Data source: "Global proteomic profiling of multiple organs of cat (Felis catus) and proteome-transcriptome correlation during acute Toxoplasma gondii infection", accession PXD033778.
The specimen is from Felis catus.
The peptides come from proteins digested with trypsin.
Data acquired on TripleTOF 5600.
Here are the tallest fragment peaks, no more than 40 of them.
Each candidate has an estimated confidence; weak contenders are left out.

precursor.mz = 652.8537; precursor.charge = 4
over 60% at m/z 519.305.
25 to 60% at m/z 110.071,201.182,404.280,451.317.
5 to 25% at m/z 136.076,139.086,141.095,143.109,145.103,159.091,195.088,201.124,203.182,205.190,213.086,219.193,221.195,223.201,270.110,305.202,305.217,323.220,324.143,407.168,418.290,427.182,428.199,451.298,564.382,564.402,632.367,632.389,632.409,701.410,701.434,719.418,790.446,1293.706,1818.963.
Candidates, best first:
1) (itraq8)-VDISAPDVDVHGPDWHLK(itraq8) (prob. 90%)
Chemical formula: C104[13C]14H182N30[15N]2O34; Theoretical neutral mass: 2607.3907 Da; Precursor error: -1.9 ppm; Bonds covered: 8 of 17; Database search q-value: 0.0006; Taxon: Felis catus
Ions assigned: b2 519.305; imm. H 110.071; y1 451.317; b1 404.280; internal PD 213.086; y2 564.402; b4-H2O 701.410; internal PDVD 427.182; imm. W 159.091; y8 1293.706; b4 719.418; b5 790.446; b3 632.389; internal HGPD 407.168; internal WH 324.143; internal IS 201.124; y13 1818.963; internal HG 195.088